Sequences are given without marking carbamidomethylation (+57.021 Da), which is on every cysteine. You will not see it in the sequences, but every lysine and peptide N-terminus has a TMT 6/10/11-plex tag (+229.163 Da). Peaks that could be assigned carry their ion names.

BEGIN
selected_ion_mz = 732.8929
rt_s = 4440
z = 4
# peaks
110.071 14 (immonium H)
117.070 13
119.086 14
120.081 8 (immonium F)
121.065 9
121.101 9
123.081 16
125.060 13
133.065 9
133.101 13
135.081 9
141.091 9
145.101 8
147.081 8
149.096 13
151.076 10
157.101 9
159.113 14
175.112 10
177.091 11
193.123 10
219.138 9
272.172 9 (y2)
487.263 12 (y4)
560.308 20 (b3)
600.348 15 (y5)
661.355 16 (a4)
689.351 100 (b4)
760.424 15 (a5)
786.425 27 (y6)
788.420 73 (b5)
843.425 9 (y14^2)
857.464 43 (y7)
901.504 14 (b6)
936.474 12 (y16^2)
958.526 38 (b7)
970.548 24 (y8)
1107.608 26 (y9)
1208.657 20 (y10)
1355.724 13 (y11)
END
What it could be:
1. LGCEVLGVSVDSQFTHLAWINTPR (99%)
Mods: only the fixed ones | Elemental formula: C128[13C]4H207N34[15N]O38S | Monoisotopic mass: 2927.5167 Da | Share of listed intensity explained: 70% | Organism: Mus musculus | Observed mass: 2927.542 Da | Order taken from the database: L1-C3, S9-V10, D11-Q13, N21-T22, P23-R24

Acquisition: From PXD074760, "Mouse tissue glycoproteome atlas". Species sampled: Mus musculus. Conditions of this sample: strain: C57BL/6N; material: small intestine; extract: glycopeptide enriched (ZIC-HILIC); sex: 5 male and 5 female mice plus pooled reference in one TMT set. The protease here was trypsin. Instrument: Orbitrap Exploris 240, HCD.